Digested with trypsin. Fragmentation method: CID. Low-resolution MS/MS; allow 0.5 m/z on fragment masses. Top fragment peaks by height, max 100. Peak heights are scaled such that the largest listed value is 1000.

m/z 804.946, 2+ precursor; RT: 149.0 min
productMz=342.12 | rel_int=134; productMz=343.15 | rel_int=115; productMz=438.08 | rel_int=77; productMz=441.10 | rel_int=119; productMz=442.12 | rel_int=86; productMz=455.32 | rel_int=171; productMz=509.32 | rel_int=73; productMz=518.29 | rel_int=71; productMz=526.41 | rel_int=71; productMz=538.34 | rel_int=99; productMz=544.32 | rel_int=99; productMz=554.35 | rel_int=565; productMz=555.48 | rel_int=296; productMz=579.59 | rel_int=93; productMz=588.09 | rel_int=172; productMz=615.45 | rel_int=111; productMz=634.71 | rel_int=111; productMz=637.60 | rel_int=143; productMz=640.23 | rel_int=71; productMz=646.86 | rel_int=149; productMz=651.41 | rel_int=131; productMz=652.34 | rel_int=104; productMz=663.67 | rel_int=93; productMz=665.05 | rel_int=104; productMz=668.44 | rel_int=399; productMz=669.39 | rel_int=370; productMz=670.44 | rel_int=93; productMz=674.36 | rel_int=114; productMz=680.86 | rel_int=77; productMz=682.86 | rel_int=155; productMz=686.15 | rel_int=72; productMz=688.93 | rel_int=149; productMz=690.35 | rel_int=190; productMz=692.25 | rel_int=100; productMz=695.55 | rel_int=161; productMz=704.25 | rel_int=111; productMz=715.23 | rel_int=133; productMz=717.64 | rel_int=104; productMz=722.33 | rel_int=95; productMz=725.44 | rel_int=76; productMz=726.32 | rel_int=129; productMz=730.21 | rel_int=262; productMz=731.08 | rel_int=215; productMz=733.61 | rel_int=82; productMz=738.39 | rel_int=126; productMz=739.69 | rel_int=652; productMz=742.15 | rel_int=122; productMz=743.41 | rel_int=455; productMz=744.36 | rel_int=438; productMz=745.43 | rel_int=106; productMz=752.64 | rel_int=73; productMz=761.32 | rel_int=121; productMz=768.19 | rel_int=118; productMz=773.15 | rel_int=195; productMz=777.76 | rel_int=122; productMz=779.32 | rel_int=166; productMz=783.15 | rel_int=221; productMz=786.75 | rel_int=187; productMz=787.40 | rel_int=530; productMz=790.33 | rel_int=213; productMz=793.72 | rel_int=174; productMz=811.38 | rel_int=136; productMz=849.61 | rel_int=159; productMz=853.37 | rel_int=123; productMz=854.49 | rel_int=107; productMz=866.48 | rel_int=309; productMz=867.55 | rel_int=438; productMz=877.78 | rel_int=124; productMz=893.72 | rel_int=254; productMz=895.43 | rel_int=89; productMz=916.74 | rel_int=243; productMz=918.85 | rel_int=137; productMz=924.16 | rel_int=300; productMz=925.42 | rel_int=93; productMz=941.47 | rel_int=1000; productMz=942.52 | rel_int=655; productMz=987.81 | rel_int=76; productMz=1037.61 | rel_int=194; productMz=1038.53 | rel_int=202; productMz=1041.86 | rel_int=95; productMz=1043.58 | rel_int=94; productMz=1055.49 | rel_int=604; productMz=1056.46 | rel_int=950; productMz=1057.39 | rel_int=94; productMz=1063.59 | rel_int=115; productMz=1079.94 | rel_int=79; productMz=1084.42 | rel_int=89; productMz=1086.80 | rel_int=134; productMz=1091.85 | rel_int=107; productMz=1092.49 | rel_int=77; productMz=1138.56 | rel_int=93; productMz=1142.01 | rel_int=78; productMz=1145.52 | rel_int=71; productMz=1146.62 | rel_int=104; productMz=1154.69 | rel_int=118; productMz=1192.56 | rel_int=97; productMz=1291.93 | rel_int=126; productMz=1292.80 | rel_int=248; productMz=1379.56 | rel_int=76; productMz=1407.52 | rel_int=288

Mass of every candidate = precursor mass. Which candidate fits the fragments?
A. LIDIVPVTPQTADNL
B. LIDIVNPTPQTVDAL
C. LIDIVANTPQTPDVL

B, sequence LIDIVNPTPQTVDAL.

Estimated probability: 99%
Peak assignments:
mz,ion
518.29,y5
743.41,y7
941.47,y9
1055.49,y10
1154.69,y11
342.12,b3
455.32,b4
554.35,b5
668.44,b6
866.48,b8
1192.56,b11
725.44,y7-H2O
726.32,y7-NH3
1038.53,y10-NH3
651.41,b6-NH3
526.41,a5
942.52,y9 M+1